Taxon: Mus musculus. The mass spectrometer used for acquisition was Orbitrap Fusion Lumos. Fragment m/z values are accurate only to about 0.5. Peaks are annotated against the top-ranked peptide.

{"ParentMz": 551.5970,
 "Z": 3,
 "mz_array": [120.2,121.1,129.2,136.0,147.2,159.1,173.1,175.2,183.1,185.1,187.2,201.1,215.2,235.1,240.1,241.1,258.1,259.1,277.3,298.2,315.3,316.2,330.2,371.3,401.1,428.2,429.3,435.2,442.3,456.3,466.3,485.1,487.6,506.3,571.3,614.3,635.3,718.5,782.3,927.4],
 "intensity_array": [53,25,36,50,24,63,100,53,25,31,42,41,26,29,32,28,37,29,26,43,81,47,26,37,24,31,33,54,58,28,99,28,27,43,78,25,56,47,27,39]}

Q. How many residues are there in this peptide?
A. 13 amino acid residues.

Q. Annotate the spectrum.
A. 175.2 = y1 +R | 435.2 = y3 +LM[Oxidation] | 506.3 = y4 +A | 635.3 = y5 +E | 782.3 = y6 +F | 456.3 = y7 2+ +E | 315.3 = b2 +WQ | 428.2 = b3 +I | 614.3 = b5 +GE | 120.2 = imm. F | 159.1 = imm. W

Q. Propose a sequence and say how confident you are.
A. WQIGEQEFEALM[Oxidation]R
Probability correct: 99%
Alternative assignments: nothing close

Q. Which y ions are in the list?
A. y1, y3, y4, y5, y6 and y7.

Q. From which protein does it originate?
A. Alpha-adducin (Add1, Q9QYC0), residues 370 to 382.

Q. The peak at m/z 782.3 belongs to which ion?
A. mz=782.3; ion=y6; description=the last 6 residues (FEALMR), charge 1+

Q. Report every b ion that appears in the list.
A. b2, b3 and b5.